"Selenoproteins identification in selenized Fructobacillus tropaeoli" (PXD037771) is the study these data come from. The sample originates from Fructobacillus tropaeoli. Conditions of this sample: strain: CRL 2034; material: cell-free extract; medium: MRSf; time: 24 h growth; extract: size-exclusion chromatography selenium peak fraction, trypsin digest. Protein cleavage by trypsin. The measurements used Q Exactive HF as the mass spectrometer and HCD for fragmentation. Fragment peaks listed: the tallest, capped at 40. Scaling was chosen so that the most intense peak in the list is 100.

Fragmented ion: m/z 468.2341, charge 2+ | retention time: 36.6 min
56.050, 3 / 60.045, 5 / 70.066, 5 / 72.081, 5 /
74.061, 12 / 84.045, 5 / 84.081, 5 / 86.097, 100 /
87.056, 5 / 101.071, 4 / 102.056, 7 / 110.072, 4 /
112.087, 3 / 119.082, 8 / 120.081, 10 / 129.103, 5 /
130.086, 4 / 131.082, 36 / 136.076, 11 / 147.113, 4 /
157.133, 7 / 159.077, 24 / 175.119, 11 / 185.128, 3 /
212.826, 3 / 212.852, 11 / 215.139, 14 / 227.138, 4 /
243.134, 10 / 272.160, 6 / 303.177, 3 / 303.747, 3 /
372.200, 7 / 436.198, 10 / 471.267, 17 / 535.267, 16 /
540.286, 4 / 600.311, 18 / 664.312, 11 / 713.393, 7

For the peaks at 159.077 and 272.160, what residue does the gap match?
The residue mass of leucine or isoleucine (L/I) is 113.084, which matches the gap of 113.083.

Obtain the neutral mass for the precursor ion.
934.454 Da, where the mass equals 2 times (m/z − 1.00728).

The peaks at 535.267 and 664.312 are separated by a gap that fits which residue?
Taking the difference yields 129.045, in agreement with glutamate (E), residue mass 129.043.

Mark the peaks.
60.045 -> a(1) | 72.081 -> immonium V | 84.045 -> immonium E-H2O | 86.097 -> immonium L/I | 87.056 -> immonium N | 102.056 -> immonium E | 112.087 -> immonium R-NH3 | 131.082 -> a(2) | 157.133 -> internal-AL-CO | 159.077 -> b(2) | 175.119 -> y(1) | 185.128 -> internal-AL | 215.139 -> internal-LE-CO | 243.134 -> internal-LE | 272.160 -> b(3) | 372.200 -> y(3)-CH4SO | 436.198 -> y(3) | 471.267 -> y(4)-CH4SO | 535.267 -> y(4) | 600.311 -> y(5)-CH4SO | 664.312 -> y(5) | 713.393 -> y(6)-CH4SO

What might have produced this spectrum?
SALEVNM(ox)R
ID confidence: high, 99%

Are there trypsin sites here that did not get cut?
No missed sites.

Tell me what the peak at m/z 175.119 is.
Identity of m/z 175.119: y(1) - the last residue (R), charge 1+.

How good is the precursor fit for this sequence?
With a calculated m/z of 468.2344, the error comes to -0.6 ppm.

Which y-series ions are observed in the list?
y1, y3, y4 and y5.